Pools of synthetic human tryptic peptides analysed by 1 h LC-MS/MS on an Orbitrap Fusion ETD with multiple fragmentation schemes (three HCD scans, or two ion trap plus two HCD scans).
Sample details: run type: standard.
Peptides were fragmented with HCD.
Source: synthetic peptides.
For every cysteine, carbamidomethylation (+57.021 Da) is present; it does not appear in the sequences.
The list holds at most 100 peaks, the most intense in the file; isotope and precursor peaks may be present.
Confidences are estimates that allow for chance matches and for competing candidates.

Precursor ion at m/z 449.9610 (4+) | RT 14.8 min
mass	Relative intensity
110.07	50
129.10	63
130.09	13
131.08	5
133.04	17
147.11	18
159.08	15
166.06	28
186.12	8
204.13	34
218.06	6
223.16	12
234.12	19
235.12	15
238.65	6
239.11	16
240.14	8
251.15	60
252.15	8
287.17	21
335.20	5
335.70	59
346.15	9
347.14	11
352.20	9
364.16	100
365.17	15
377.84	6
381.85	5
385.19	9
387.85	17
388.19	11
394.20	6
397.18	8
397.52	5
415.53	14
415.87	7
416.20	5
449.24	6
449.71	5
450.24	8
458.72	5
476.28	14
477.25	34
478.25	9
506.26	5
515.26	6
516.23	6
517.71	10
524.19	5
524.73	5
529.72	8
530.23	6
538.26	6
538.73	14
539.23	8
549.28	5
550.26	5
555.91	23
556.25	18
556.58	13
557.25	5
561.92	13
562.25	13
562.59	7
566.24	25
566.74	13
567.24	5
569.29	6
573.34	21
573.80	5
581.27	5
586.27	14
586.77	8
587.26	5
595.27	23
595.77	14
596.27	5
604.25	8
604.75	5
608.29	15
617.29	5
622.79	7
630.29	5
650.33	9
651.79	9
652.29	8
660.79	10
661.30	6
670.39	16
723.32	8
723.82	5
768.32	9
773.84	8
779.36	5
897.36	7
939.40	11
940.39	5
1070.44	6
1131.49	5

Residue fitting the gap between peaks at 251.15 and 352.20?
The gap equals 101.05 and corresponds to threonine (T), which has a residue mass of 101.05.

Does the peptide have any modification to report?
None.

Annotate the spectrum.
y3+	364.16
y1-H2O+	129.10
b2+	251.15
imm. H	110.07
y4+	477.25
y2+	204.13
y9++	566.24
y1+	147.11
imm. C(cam)	133.04
HT internal	239.11
y3+ isotope	365.17
y5+	608.29
PH internal	235.12
TG internal	159.08
b10-H2O++	586.27
y14+++	561.92
y1-NH3+	130.09
y9++ isotope	566.74
y14+++ isotope	562.25
a2+	223.16
y3-NH3+	347.14
y8++	517.71
b11++	660.79
y6+	768.32
b11-H2O++	651.79
b3+	352.20
y4+ isotope	478.25
y3-H2O+	346.15
y12++	723.32
y13++	773.84
b2+ isotope	252.15
b10-H2O++ isotope	586.77
b10+++	397.18
y2-H2O+	186.12
b11-H2O++ isotope	652.29
y7+	897.36
y14+++ 2nd isotope	562.59
b11++ isotope	661.30
CG internal	218.06
y13+++	516.23
b5+	538.26
b9++	515.26
b9-H2O++	506.26
PHEC internal	524.19
b10+++ isotope	397.52
y12++ isotope	723.82
TG-CO internal	131.08
y10++	630.29
b10-H2O++ 2nd isotope	587.26
y9++ 2nd isotope	567.24

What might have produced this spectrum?
- IHTGEKPHECMICGK	near certain, 99%

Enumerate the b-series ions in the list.
b2, b3, b5, b9, b10 and b11.